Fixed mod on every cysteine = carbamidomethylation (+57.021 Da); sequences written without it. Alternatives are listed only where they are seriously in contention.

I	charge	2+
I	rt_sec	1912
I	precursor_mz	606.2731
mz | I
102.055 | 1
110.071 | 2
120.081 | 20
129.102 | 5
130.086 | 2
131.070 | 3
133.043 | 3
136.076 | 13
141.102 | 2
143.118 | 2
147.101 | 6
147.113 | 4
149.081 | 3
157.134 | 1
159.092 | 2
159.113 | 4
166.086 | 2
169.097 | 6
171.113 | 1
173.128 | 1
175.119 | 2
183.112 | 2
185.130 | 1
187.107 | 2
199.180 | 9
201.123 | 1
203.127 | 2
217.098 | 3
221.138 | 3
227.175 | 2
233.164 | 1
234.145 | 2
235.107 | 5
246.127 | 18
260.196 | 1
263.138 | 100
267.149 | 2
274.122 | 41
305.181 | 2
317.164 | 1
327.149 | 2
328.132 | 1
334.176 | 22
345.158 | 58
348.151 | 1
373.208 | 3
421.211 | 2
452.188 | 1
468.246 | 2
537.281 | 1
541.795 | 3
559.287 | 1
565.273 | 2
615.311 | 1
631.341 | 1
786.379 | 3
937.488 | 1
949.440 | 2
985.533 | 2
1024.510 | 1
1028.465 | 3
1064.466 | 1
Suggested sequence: FDYGNFYASK
ID confidence: 0.90
PTMs: none; Molecular formula: C58H74N12O17; Calculated monoisotopic mass: 1210.5295 Da; Mass error: +1.8 ppm; Order not shown by the fragments: G4-N5
Ion assignments: immonium F 120.08 | y1-18 129.10 | y1-17 130.09 | immonium Y 136.08 | y1 147.11 | y2 234.15 | a2 235.11 | y3 305.18 | y4 468.25 | y5 615.31 | y7 786.38 | y8 949.44 | y9 1064.47

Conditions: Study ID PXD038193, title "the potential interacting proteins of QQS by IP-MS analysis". Sample source (organism): Arabidopsis thaliana. The sample: material: anthers; time: flower stage 12-15; genotype: wild type; extract: anti-FLAG immunoprecipitation. Digested with trypsin. MS/MS on LTQ, fragmentation by HCD.